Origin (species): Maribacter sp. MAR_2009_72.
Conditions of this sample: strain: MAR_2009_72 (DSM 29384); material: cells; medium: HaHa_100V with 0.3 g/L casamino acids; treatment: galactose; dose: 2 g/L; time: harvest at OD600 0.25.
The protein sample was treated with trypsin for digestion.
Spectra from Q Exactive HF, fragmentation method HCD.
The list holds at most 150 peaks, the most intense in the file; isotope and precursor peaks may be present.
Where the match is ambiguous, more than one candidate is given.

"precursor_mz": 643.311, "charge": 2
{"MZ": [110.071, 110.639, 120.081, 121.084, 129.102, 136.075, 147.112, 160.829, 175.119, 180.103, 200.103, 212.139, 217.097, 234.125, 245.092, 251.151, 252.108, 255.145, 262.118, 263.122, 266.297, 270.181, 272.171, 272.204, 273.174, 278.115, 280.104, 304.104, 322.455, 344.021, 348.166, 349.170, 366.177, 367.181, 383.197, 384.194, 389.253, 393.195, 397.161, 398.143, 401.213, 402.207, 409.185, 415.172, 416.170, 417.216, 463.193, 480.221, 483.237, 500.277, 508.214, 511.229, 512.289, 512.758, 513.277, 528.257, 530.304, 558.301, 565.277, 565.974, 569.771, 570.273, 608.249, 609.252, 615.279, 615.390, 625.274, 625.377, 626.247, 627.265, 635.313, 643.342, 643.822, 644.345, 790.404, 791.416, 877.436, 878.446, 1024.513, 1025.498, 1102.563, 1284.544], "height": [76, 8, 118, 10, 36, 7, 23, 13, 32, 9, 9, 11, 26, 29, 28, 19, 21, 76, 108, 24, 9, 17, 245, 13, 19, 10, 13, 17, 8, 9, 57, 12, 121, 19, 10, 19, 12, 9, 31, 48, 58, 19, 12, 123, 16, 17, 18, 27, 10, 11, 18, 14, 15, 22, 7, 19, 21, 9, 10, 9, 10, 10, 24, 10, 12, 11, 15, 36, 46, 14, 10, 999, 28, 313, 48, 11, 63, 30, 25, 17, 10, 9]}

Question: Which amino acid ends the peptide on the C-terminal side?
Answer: Lysine, K.

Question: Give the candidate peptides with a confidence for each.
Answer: {"FNFSGSEQNKK": "near certain"}

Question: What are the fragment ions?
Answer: 120.08 -> imm F, 262.12 -> b(2)+, 877.44 -> y(8)+, 790.40 -> y(7)+, 129.10 -> y(1)-H2O+, 878.45 -> y(8)+ M+1, 234.13 -> a(2)+, 245.09 -> b(2)-NH3+, 1024.51 -> y(9)+, 263.12 -> b(2)+ M+1, 147.11 -> y(1)+, 512.76 -> y(9)++, 389.25 -> y(3)+, 409.19 -> b(3)+, 500.28 -> y(4)-NH3+, 121.08 -> imm F M+1, 569.77 -> y(10)++, 570.27 -> y(10)++ M+1

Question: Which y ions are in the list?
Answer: y1, y3, y7, y8, y9 and y10.

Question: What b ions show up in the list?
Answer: b2 and b3.

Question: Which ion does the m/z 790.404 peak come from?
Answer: m/z 790.404, ion y(7)+, the last 7 residues (GSEQNKK), charge 1+.